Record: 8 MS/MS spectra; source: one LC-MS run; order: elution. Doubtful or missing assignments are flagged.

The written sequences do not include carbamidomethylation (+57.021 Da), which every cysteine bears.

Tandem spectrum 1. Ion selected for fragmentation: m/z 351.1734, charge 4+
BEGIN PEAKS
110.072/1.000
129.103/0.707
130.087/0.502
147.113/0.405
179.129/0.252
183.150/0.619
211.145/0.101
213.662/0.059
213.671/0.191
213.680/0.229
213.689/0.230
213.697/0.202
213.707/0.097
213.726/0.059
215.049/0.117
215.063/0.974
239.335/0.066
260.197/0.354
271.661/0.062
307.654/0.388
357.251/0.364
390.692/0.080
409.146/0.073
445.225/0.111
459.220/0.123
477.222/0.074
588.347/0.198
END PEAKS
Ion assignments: 110.072: imm H, 129.103: y(1)-H2O, 183.150: int(PL-CO), 130.087: y(1)-NH3, 147.113: y(1), 307.654: b(5)^2, 357.251: y(3), 260.197: y(2), 179.129: y(3)^2, 211.145: int(PL)
Call: RRGEDM(ox)M(ox)HPLK [90%]

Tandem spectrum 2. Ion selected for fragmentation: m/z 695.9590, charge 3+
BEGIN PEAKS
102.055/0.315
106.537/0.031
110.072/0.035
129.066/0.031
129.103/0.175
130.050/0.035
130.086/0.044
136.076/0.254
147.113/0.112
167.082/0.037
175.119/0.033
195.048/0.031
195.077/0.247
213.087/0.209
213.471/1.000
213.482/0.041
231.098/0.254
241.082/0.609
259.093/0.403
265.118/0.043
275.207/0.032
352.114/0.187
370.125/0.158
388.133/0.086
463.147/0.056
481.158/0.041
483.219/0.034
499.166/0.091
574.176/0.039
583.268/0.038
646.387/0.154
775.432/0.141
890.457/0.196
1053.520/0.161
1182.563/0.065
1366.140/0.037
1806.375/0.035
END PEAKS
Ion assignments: 241.082: b(2)-H2O, 259.093: b(2), 102.055: a(1), 231.098: a(2), 136.076: imm Y, 890.457: y(8), 129.103: y(1)-H2O, 1053.520: y(9), 370.125: b(3)-H2O, 646.387: y(6), 775.432: y(7), 147.113: y(1), 499.166: b(4)-H2O, 388.133: b(3), 1182.563: y(10), 130.086: y(1)-NH3, 583.268: y(10)-NH3^2, 275.207: y(2)
Call: EEEEEEEEYDEGSNLKK [99%]

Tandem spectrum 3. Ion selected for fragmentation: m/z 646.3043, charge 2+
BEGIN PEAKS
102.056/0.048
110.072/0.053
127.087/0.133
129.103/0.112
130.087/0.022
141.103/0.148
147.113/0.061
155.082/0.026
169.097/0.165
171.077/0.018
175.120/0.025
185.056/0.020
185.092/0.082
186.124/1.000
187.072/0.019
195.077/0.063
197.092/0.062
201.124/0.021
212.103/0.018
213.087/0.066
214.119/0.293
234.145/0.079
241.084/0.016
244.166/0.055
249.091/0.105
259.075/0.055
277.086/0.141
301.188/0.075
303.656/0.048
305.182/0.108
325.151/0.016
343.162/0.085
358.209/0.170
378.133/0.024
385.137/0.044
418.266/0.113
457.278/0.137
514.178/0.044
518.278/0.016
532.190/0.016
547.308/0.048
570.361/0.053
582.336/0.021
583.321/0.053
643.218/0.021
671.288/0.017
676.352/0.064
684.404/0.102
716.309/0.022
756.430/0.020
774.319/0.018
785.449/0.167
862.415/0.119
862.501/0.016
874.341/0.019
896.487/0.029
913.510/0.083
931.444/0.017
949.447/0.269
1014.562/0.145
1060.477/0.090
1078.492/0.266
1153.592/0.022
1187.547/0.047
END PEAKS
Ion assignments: 186.124: a(2), 214.119: b(2), 949.447: y(9), 1078.492: y(10), 862.415: y(8), 418.266: y(4), 129.103: y(1)-H2O, 305.182: y(3), 1060.477: y(10)-H2O, 343.162: b(3), 234.145: y(2), 676.352: y(6), 197.092: b(2)-NH3, 147.113: y(1), 102.056: imm E, 547.308: y(5), 130.087: y(1)-NH3, 187.072: int(GE), 874.341: b(8), 931.444: y(9)-H2O, 325.151: b(3)-H2O
Call: NVESGEEELASK [99%]

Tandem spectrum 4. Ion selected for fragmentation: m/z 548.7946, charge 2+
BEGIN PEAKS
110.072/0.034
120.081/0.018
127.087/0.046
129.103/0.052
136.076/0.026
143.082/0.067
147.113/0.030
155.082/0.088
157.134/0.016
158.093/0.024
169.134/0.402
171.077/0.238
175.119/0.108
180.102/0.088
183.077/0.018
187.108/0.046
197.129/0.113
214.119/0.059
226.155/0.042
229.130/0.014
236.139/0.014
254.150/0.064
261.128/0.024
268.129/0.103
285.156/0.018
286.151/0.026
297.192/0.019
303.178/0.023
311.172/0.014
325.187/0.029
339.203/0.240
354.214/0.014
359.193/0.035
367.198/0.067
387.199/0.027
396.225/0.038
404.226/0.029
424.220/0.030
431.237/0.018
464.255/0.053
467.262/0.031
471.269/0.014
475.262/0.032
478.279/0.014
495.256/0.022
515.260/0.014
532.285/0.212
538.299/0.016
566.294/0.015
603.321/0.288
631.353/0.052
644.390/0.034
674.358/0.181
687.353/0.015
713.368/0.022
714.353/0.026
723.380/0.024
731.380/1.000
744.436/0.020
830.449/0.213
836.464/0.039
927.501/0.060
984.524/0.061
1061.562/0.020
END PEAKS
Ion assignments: 197.129: b(2)-CH4SO, 129.103: y(1)-H2O, 836.464: y(7), 359.193: y(3), 110.072: imm H, 147.113: y(1), 723.380: y(6), 261.128: b(2)
Call: IM(ox)LLNHPDK [90%]

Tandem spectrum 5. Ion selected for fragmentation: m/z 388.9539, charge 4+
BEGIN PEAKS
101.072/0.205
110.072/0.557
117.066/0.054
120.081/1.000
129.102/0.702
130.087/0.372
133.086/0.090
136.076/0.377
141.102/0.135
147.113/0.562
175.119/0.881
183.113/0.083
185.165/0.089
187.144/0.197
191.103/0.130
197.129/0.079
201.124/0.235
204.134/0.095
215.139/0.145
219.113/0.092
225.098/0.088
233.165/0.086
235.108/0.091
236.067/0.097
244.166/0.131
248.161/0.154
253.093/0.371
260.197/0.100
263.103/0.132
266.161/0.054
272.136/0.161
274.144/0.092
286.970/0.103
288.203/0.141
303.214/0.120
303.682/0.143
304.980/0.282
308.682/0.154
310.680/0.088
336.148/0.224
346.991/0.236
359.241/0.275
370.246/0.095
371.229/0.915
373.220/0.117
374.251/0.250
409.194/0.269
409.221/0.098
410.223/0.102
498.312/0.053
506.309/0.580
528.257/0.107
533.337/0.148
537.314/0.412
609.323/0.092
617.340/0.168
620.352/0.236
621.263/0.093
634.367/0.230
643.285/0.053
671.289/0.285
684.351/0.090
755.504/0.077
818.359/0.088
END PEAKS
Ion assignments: 120.081: imm F, 175.119: y(1), 110.072: imm H, 537.314: y(4), 136.076: imm Y, 374.251: y(3), 620.352: y(5)-CH4SO, 201.124: a(2), 303.214: y(2), 528.257: int(DHKF), 684.351: y(5)
Call: LDHKFDLM(ox)YAKR [70%]; or IDHKFDLM(ox)YAKR [20%]
The I/L forms fit the peaks equally well.

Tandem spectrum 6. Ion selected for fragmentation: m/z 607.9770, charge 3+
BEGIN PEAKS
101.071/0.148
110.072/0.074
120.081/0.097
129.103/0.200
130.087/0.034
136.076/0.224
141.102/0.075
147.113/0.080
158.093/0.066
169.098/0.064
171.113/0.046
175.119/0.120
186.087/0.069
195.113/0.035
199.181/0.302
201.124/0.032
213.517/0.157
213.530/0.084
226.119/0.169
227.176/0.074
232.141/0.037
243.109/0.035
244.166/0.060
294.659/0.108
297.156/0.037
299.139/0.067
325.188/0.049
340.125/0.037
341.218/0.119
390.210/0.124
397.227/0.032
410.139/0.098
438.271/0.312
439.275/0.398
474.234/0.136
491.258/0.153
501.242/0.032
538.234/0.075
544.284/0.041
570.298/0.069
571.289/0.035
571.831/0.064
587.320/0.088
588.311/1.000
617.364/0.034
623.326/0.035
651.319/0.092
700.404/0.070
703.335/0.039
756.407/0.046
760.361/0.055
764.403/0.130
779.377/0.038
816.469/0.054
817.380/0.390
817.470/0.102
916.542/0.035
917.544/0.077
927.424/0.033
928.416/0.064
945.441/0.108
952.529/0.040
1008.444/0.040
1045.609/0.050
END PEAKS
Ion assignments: 588.311: y(6), 817.380: y(9), 199.181: a(2), 491.258: y(5), 101.071: imm Q, 474.234: y(5)-NH3, 764.403: b(6), 390.210: y(4), 175.119: y(1), 945.441: y(10), 294.659: y(6)^2, 410.139: int(DFM(ox)), 120.081: imm F, 538.234: int(KDFM(ox)), 227.176: b(2), 700.404: b(6)-CH4SO, 186.087: int(QG), 570.298: y(6)-H2O, 158.093: y(1)-NH3, 928.416: y(10)-NH3, 760.361: y(8), 703.335: y(7), 232.141: y(2), 243.109: int(QGG), 571.289: y(6)-NH3, 617.364: b(5), 927.424: y(10)-H2O
Call: IIKDFM(ox)IQGGDPTGTGR [99%]

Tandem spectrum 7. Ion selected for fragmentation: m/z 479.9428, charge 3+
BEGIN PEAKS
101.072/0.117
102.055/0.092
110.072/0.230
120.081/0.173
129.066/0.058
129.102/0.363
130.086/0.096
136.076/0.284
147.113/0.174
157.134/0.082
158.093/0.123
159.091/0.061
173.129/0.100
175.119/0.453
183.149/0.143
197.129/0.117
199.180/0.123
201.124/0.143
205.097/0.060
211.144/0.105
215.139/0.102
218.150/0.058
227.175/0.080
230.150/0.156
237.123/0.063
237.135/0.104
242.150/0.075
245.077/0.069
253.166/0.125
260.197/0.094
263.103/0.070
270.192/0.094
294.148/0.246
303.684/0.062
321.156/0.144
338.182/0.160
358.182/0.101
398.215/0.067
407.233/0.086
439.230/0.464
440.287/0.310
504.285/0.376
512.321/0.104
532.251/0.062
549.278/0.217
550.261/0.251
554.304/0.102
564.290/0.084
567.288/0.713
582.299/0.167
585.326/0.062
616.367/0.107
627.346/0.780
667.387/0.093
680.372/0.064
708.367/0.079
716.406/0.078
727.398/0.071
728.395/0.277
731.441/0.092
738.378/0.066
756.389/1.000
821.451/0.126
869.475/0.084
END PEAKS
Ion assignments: 504.285: y(4), 129.102: y(1)-H2O, 440.287: y(4)-CH4SO, 294.148: y(2), 110.072: imm H, 147.113: y(1), 230.150: y(2)-CH4SO, 821.451: b(7), 237.135: b(2), 130.086: y(1)-NH3, 102.055: imm E, 407.233: y(3), 708.367: b(6), 680.372: a(6)
Call: VHKVEDLLPIM(ox)K [90%]

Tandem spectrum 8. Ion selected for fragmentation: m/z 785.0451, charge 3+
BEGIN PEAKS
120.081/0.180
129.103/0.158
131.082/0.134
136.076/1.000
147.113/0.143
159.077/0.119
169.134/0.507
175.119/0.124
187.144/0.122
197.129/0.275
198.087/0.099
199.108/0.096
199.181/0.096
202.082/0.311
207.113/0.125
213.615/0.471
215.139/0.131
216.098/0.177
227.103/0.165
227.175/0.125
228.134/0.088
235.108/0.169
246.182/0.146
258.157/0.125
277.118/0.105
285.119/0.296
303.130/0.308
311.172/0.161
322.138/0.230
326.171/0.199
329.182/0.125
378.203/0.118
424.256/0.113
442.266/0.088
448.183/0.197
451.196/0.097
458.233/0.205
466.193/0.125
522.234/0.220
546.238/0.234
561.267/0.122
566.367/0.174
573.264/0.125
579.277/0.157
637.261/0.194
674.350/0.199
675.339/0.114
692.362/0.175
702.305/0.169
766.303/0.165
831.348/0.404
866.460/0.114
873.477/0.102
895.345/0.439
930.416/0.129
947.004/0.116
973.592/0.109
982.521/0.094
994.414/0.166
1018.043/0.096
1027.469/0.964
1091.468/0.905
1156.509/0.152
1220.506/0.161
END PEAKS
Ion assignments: 136.076: imm Y, 1027.469: y(9)-CH4SO, 1091.468: y(9), 169.134: int(PV-CO), 895.345: y(7), 831.348: y(7)-CH4SO, 202.082: b(2), 303.130: b(3), 285.119: b(3)-H2O, 197.129: int(PV), 546.238: y(9)^2, 522.234: y(4), 458.233: y(4)-CH4SO, 326.171: int(EPV), 674.350: b(6)-H2O, 637.261: y(5), 216.098: int(NT), 692.362: b(6), 702.305: y(6)-CH4SO, 994.414: y(8), 227.103: int(EP), 766.303: y(6), 311.172: int(INT-H2O), 1220.506: y(10), 579.277: b(5), 1156.509: y(10)-CH4SO, 215.139: int(TL), 930.416: y(8)-CH4SO, 329.182: int(INT), 466.193: b(4), 227.175: int(IL), 258.157: y(2)-CH4SO, 573.264: y(5)-CH4SO, 175.119: y(1), 187.144: int(TL-CO), 561.267: b(5)-H2O, 378.203: int(TYI), 675.339: b(6)-NH3, 198.087: int(NT-H2O), 451.196: y(3), 199.108: int(EP-CO), 199.181: int(IL-CO), 228.134: int(IN), 442.266: int(LINT)
Call: SNTYILINTLEPVEEDAEM(ox)R [99%]

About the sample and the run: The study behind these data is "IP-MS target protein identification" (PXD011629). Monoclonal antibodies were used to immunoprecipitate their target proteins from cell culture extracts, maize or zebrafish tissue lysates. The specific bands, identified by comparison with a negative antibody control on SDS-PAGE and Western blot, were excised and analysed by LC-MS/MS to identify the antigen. Sample conditions: material: SDS-PAGE gel band of immunoprecipitate; treatment: immunoprecipitation with monoclonal antibody; extract: antibody pull-down, in-gel digest. Proteins were cut into peptides with trypsin. How were the ions fragmented? By HCD.